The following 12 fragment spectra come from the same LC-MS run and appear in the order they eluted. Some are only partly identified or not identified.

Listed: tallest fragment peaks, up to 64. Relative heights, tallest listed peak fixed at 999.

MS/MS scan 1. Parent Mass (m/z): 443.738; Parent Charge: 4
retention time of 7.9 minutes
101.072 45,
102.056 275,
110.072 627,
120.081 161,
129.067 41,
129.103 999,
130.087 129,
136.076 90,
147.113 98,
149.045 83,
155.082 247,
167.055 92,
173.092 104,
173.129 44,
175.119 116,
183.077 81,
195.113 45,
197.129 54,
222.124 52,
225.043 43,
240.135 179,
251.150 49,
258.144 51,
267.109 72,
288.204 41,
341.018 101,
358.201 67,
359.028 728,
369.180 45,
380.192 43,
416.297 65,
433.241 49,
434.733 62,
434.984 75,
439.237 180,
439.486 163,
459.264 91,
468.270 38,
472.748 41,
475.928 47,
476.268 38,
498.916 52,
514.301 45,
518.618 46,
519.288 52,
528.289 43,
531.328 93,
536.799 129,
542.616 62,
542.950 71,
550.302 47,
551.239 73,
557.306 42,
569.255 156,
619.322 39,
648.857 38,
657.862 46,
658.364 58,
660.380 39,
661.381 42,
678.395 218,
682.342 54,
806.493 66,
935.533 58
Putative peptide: EAEKELHEKFDRLK (very high, 99%)
PTMs: none | Matched intensity: 64% | Backbone bonds with an ion: 8 of 13 | Species: Homo sapiens | Order not fixed by the main ion series: E1-K4, E5-L6, R12-L13
Matched peaks: a1 (102.056); imm H (110.072); imm F (120.081); y1-18 (129.103); y1-17 (130.087); y1 (147.113); a2 (173.092); b2-18 (183.077); internal EK-18 (240.135); internal LH (251.150); internal EK (258.144); internal HE (267.109); y8^3 (358.201); internal ELH (380.192); y3 (416.297); precursor-18^4 (439.237); precursor-17^4 (439.486); y7-18^2 (459.264); y7^2 (468.270); y4-17 (514.301); y8-17^2 (528.289); y4 (531.328); y8^2 (536.799); b13^3 (542.616); b13^3+i (542.950); b5-18 (569.255); y10-18^2 (648.857); y10^2 (657.862); y10^2+i (658.364); y5-18 (660.380); y5 (678.395); b6-18 (682.342); y6 (806.493); y7 (935.533)

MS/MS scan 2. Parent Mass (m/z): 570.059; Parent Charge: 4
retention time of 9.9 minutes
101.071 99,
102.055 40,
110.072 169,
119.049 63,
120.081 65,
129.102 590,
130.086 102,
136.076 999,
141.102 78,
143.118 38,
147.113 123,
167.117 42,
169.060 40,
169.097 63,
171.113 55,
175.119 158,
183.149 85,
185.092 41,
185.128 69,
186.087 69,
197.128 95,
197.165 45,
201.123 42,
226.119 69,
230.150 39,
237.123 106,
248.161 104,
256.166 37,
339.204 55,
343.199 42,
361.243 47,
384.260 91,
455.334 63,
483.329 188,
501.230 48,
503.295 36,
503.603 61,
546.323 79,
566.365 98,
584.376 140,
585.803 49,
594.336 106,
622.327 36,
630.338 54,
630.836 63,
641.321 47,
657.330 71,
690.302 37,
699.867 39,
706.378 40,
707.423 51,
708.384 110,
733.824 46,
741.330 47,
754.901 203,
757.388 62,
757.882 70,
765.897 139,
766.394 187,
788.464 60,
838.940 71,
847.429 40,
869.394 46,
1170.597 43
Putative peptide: KLAAVTYN(+0.98)GVDNNKNKGQLTK (very high, 98%)
PTMs: deamidation on N8 | Matched intensity: 63% | Backbone bonds with an ion: 11 of 20 | Species: Homo sapiens | Order not fixed by the main ion series: K1-A4, G9-V10, D11-K14, N15-K16, G17-Q18
Matched peaks: imm Q (101.071); y1-18 (129.102); y1-17 (130.086); imm Y (136.076); internal AV-28 (143.118); y1 (147.113); internal AV (171.113); internal LA (185.128); internal GQ (186.087); internal VT (201.123); y2-18 (230.150); y2 (248.161); internal LAA (256.166); internal QLT (343.199); y3 (361.243); b4 (384.260); a5 (455.334); b5 (483.329); y5 (546.323); b6-18 (566.365); b6 (584.376); y11^2 (630.338); y11^2+i (630.836); y13-17^2 (699.867); y13^2 (708.384); y14-17^2 (757.388); y14^2 (765.897); y14^2+i (766.394); y7 (788.464); y15^2 (847.429)

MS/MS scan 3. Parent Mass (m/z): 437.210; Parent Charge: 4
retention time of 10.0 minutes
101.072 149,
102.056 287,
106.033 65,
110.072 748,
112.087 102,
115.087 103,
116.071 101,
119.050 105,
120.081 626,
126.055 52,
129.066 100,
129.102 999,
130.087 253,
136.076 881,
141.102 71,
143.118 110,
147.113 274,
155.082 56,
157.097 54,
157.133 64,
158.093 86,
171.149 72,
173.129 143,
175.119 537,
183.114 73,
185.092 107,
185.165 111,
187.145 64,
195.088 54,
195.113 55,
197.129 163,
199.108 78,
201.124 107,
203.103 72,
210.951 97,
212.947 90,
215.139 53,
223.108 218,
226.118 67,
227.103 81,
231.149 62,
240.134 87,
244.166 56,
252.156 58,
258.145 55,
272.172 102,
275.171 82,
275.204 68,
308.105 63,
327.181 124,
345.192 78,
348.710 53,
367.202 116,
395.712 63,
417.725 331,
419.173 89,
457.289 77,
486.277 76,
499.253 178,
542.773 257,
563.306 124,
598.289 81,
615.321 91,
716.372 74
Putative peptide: KC(+57.02)FPESYTTEATRR (high, 90%)
PTMs: carbamidomethylation on C2 | Matched intensity: 39% | Backbone bonds with an ion: 6 of 13 | Species: Homo sapiens | Order not fixed by the main ion series: K1-E5, T9-E10, A11-R13
Matched peaks: imm E (102.056); imm R-17 (112.087); imm F (120.081); imm Y (136.076); y1-17 (158.093); y1 (175.119); y4^2 (252.156); y6^2 (367.202); y7^2 (417.725); b3-17 (419.173); y4-17 (486.277); y8^2 (499.253); y9^2 (542.773); y10-18^2 (598.289); y5-17 (615.321); y6-17 (716.372)

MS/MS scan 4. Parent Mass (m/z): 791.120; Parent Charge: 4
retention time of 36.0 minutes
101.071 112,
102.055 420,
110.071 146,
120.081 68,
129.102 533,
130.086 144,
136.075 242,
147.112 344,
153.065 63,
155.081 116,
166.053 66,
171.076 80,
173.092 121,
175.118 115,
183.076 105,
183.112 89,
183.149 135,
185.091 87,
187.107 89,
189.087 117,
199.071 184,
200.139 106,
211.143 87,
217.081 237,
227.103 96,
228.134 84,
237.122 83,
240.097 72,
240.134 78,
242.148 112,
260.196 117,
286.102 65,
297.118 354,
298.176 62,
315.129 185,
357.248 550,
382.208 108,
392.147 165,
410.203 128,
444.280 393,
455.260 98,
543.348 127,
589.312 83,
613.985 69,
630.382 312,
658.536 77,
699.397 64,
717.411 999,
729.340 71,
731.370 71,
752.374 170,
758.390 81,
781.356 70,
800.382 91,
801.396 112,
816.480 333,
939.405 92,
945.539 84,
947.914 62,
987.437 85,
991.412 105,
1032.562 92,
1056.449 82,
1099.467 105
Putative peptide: EANLQQNEEKNHSDSSTSESEVSSVSPLK with an M+1 precursor (high, 90%)
PTMs: none | Matched intensity: 72% | Backbone bonds with an ion: 11 of 28 | Species: Homo sapiens | Order not fixed by the main ion series: E1-N3, L4-E9, K10-E19, S20-E21
Matched peaks: imm Q (101.071); a1 (102.055); imm H (110.071); y1-18 (129.102); y1-17 (130.086); y1 (147.112); internal ST-18 (171.076); a2 (173.092); b2-18 (183.076); internal PL-28 (183.149); internal SP (185.091); internal VS (187.107); internal ST (189.087); internal SE-18 (199.071); internal NL-28 (200.139); internal PL (211.143); internal SE (217.081); internal NL (228.134); internal LQ (242.148); y2 (260.196); b3-18 (297.118); internal SPL (298.176); b3 (315.129); y3 (357.248); b4-18 (410.203); y4 (444.280); y5 (543.348); y6 (630.382); y7-18 (699.397); y7 (717.411); y8 (816.480); b17-18^2 (947.914); y10 (1032.562); b9 (1056.449); b20-18^2 (1099.467)

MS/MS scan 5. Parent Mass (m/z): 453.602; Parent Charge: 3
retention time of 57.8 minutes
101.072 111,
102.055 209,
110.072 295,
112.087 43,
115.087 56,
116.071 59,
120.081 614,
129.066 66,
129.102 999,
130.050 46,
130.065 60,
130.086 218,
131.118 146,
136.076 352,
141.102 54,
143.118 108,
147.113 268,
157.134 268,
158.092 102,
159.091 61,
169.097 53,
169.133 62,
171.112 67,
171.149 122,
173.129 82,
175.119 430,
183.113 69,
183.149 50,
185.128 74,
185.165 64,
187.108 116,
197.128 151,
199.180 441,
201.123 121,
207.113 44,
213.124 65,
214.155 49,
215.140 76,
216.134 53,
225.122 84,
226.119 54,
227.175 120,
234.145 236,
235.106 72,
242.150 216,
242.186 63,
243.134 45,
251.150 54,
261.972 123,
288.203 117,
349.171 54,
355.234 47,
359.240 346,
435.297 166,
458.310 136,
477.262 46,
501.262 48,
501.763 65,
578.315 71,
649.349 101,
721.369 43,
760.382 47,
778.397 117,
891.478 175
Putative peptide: LLLQLEATKN(+0.98)SK (very high, 99%)
PTMs: deamidation on N10 | Matched intensity: 38% | Backbone bonds with an ion: 9 of 11 | Species: Homo sapiens | Order not fixed by the main ion series: L3-Q4
Matched peaks: imm Q (101.072); imm E (102.055); y1-18 (129.102); y1-17 (130.086); y1 (147.113); a2 (199.180); y2-18 (216.134); b2 (227.175); y2 (234.145); y3 (349.171); internal LLQ (355.234); y4 (477.262); y9-18^2 (501.262); y9-17^2 (501.763); y5 (578.315); y6 (649.349); y7-18 (760.382); y7 (778.397); y8 (891.478)

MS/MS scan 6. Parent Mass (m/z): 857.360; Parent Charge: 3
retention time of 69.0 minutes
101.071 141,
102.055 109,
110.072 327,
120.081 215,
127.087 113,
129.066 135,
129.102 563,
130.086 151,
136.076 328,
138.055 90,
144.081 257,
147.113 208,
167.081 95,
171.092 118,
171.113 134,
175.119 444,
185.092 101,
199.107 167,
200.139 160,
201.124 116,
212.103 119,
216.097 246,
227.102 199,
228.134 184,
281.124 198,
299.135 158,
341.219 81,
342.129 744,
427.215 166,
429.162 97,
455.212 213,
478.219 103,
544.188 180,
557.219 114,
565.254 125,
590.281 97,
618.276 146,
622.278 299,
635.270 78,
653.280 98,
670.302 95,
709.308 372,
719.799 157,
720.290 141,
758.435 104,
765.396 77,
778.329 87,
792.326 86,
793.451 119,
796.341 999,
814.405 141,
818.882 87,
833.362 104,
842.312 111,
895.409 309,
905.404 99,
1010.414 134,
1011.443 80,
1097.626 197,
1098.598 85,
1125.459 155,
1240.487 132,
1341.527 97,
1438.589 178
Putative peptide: TNPEDIYPSN(+0.98)PTDDDVSSGSSSER (high, 95%)
PTMs: deamidation on N10 | Matched intensity: 50% | Backbone bonds with an ion: 15 of 23 | Species: Homo sapiens | Order not fixed by the main ion series: T1-N2, P3-D5, P8-N10, S21-E23
Matched peaks: imm E (102.055); imm Y (136.076); y1 (175.119); b2 (216.097); internal PED (342.129); internal N(+0.98)PTD (429.162); internal PEDI (455.212); y4 (478.219); internal PTDDD (544.188); b5 (557.219); y5 (565.254); internal PEDIY (618.276); y6 (622.278); b6-17 (653.280); b6 (670.302); y7 (709.308); y14^2 (719.799); y8-18 (778.329); y8 (796.341); b7 (833.362); y9 (895.409); y11 (1125.459); y12 (1240.487); y13 (1341.527); y14 (1438.589)

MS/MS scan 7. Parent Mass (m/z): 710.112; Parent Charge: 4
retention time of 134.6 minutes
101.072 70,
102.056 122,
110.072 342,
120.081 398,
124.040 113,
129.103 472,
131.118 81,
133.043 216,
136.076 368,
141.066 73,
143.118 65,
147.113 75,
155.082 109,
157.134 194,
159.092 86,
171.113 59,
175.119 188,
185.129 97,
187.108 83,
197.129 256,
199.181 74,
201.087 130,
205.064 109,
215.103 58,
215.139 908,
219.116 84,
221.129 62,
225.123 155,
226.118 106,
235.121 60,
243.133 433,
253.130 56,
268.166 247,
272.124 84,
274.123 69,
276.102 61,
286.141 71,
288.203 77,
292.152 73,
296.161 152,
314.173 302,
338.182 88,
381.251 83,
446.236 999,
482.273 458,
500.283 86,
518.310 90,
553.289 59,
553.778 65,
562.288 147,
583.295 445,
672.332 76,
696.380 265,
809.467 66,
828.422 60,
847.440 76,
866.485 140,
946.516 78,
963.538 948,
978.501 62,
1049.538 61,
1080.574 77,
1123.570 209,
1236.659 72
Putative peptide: ELALGSNKLGDVGM(+15.99)AELC(+57.02)PGLLHPSSR (high, 90%)
PTMs: oxidation on M14 and carbamidomethylation on C18 | Matched intensity: 74% | Backbone bonds with an ion: 11 of 26 | Species: Homo sapiens | Order not fixed by the main ion series: E1-L2, L4-E16, P24-S26
Matched peaks: a1 (102.056); imm H (110.072); imm C(cam) (133.043); internal LG-28 (143.118); internal PG (155.082); internal LA-28 (157.134); internal LG (171.113); y1 (175.119); internal LA (185.129); internal DV-28 (187.108); internal AE (201.087); internal GM(+15.99) (205.064); internal DV (215.103); a2 (215.139); b2-18 (225.123); internal HP (235.121); b2 (243.133); internal PGL (268.166); internal GDV (272.124); internal LC(+57.02) (274.123); internal GM(+15.99)A (276.102); internal LGD (286.141); y5^2 (292.152); b3-18 (296.161); b3 (314.173); internal PGLL (381.251); y4 (446.236); y9^2 (482.273); internal PGLLH (518.310); y10-17^2 (553.778); y10^2 (562.288); y5 (583.295); y6 (696.380); y7 (809.467); y8 (866.485); y9-17 (946.516); y9 (963.538); b11-18 (1080.574); y10 (1123.570); y11 (1236.659)

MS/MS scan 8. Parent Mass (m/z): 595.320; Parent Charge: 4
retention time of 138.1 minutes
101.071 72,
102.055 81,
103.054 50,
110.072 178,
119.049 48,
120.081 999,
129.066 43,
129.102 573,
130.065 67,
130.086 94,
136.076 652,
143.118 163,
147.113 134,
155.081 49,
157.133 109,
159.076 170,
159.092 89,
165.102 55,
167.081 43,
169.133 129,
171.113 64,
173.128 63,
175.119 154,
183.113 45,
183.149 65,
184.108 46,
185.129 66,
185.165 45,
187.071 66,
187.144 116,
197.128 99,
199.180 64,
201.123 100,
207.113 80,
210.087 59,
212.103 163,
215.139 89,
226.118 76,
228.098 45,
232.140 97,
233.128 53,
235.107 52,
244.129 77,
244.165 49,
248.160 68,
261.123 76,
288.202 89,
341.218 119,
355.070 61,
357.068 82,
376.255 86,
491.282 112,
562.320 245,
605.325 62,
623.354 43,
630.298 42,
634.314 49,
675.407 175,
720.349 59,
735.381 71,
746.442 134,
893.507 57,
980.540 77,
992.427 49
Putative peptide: YPNPEEGKGVLTLSFALADKTK (high, 90%)
PTMs: none | Matched intensity: 68% | Backbone bonds with an ion: 10 of 21 | Species: Homo sapiens | Order not fixed by the main ion series: Y1-P2, N3-L13
Matched peaks: imm E (102.055); imm F (120.081); y1-18 (129.102); y1-17 (130.086); imm Y (136.076); y1 (147.113); internal AL-28 (157.133); internal EG-28 (159.076); internal LS-28 (173.128); internal LS-18 (183.113); internal PN-28 (184.108); internal AL (185.129); internal EG (187.071); internal LT-28 (187.144); internal LT-18 (197.128); internal LS (201.123); internal SF-28 (207.113); internal PN (212.103); internal LT (215.139); a2 (233.128); internal SF (235.107); internal DK (244.129); y2 (248.160); b2 (261.123); y3 (376.255); y4 (491.282); y5 (562.320); b12-18^2 (634.314); y6 (675.407); y7 (746.442); y8 (893.507); y9 (980.540)

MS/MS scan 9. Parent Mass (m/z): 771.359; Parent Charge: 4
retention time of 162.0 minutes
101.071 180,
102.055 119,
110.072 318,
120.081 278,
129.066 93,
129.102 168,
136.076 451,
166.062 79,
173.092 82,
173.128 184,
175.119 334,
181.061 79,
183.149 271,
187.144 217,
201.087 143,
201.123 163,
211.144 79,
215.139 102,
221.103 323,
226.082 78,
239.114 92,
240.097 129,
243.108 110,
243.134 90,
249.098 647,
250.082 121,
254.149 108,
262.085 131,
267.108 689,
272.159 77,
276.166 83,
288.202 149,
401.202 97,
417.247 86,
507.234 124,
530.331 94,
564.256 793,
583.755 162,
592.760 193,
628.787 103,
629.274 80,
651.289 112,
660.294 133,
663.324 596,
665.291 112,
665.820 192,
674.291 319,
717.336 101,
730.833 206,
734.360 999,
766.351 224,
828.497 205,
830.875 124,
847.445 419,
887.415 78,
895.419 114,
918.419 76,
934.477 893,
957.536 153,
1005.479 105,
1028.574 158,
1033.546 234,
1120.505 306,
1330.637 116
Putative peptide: EHPDRFIEC(+57.02)YIAEQNM(+15.99)VSIAVGC(+57.02)ATR (very high, 99%)
PTMs: carbamidomethylation on C9, oxidation on M16 and carbamidomethylation on C23 | Matched intensity: 72% | Backbone bonds with an ion: 16 of 25 | Species: Homo sapiens | Order not fixed by the main ion series: E1-H2, P3-D4, R5-C9, Q14-M16, C23-A24
Matched peaks: imm Q (101.071); a1 (102.055); imm H (110.072); imm F (120.081); imm Y (136.076); internal AT (173.092); internal SI-28 (173.128); y1 (175.119); internal AE (201.087); internal SI (201.123); internal IE-28 (215.139); a2 (239.114); b4^2 (240.097); internal QN (243.108); internal IE (243.134); b2-18 (249.098); internal SIA-18 (254.149); internal NM(+15.99) (262.085); b2 (267.108); internal SIA (272.159); y2 (276.166); y4 (507.234); y5 (564.256); b9-18^2 (583.755); b9^2 (592.760); y6 (663.324); b10-18^2 (665.291); b10^2 (674.291); y7-17 (717.336); b11^2 (730.833); y7 (734.360); b12^2 (766.351); b13^2 (830.875); y8 (847.445); y9 (934.477); y10 (1033.546)

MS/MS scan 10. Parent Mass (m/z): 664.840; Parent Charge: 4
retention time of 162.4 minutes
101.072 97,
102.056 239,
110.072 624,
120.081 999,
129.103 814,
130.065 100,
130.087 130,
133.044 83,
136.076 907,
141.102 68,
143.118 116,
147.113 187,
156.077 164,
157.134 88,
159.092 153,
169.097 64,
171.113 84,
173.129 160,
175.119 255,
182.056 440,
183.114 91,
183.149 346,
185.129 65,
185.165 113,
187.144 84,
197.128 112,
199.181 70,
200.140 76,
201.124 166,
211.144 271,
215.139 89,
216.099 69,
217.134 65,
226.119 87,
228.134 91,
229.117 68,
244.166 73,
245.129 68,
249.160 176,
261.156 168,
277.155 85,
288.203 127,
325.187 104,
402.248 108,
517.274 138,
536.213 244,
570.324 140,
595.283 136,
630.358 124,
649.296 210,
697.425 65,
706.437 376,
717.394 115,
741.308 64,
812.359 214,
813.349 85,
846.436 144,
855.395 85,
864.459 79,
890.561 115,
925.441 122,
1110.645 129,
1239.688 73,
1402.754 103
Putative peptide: KVNIDFEPFKPIN(+0.98)TSLYLC(+57.02)DNK (moderate, 80%) / KVNIDFEPFKPINTSLYLC(+57.02)DNK with an M+1 precursor (very low, 10%)
The extra dalton could be deamidation or an isotope peak.
Species: Homo sapiens
Matched peaks for the leading candidate: imm E (102.056); imm F (120.081); y1-18 (129.103); y1-17 (130.087); imm C(cam) (133.044); imm Y (136.076); y1 (147.113); b2-17 (211.144); y2 (261.156); b5-17^2 (277.155); b3-17 (325.187); y4 (536.213); b5 (570.324); y5 (649.296); b6 (717.394); y6 (812.359); b7 (846.436); y7 (925.441)

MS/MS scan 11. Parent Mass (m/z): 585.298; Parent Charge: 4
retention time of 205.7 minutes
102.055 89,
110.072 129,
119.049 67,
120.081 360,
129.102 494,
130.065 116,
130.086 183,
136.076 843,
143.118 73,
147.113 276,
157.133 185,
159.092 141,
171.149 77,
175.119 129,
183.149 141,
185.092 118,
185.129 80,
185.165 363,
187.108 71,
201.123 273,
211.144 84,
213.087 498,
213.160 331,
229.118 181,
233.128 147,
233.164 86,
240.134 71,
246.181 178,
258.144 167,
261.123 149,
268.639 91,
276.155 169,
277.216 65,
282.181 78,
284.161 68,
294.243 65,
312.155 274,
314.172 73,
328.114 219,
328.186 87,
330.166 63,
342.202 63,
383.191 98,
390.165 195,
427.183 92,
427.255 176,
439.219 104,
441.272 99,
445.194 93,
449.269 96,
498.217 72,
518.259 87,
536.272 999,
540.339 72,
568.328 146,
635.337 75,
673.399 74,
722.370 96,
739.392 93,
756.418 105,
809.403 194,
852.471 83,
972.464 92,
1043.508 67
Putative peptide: LVVDLTDIDPDVAYSSVPYEK (very high, 99%)
PTMs: none | Matched intensity: 73% | Backbone bonds with an ion: 13 of 20 | Species: Homo sapiens | Order not fixed by the main ion series: L1-V2, V3-D4, T6-D7, I8-V12
Matched peaks: imm E (102.055); y1-18 (129.102); y1-17 (130.086); imm Y (136.076); y1 (147.113); internal DP-28 (185.092); a2 (185.165); internal SV (187.108); internal DL-28 (201.123); internal DP (213.087); b2 (213.160); internal DL (229.118); internal PY-28 (233.128); y2-18 (258.144); internal PY (261.123); y4^2 (268.639); y2 (276.155); internal SVP (284.161); internal PDV (312.155); internal VVD (314.172); internal DPD (328.114); internal VDL (328.186); internal DLT (330.166); internal PDVA (383.191); internal PYE (390.165); internal DPDV (427.183); b4 (427.255); y3 (439.219); internal DLTD (445.194); y4-18 (518.259); y4 (536.272); b5 (540.339); y5 (635.337); y6 (722.370); b7 (756.418); y7 (809.403); y8 (972.464); y9 (1043.508)

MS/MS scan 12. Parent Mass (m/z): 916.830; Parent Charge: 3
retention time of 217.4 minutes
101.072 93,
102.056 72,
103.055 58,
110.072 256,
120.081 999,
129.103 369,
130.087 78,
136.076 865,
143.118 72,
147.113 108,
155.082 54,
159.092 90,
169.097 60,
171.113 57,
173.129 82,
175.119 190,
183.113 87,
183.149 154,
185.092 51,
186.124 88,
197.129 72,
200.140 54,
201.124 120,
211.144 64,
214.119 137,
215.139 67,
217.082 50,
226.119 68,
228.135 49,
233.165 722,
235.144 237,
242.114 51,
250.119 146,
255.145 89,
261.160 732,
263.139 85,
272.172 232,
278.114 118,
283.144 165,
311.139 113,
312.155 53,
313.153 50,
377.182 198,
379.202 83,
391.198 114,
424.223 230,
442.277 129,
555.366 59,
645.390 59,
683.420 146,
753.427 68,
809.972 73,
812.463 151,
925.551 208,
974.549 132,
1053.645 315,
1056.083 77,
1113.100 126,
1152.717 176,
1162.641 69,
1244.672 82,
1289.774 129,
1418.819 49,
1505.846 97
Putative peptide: IFYVNYLSELSEHVKLEQLGIPR with an M+1 precursor (high, 90%)
PTMs: none | Matched intensity: 85% | Backbone bonds with an ion: 18 of 22 | Species: Homo sapiens | Order not fixed by the main ion series: I1-F2, L7-E9, G20-I21
Matched peaks: imm Q (101.072); imm E (102.056); imm H (110.072); imm F (120.081); imm Y (136.076); internal LG-28 (143.118); internal LG (171.113); internal LS-28 (173.129); y1 (175.119); internal LS-18 (183.113); internal IP-28 (183.149); internal VN-28 (186.124); internal LS (201.124); internal IP (211.144); internal VN (214.119); internal SE (217.082); a2 (233.165); internal YV-28 (235.144); internal NY-28 (250.119); y2-17 (255.145); b2 (261.160); internal YV (263.139); y2 (272.172); internal NY (278.114); internal FY-28 (283.144); internal FY (311.139); internal YVN (377.182); internal NYL (391.198); b3 (424.223); y4 (442.277); y5 (555.366); y11^2 (645.390); y6 (683.420); y13^2 (753.427); y14^2 (809.972); y7 (812.463); y8 (925.551); y17^2 (974.549); y9 (1053.645); y18^2 (1056.083); y19^2 (1113.100); y10 (1152.717); y20^2 (1162.641); y11 (1289.774); y12 (1418.819); y13 (1505.846)

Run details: Sample species: Homo sapiens. Enzymatic digestion was performed using trypsin. Fragmentation = HCD.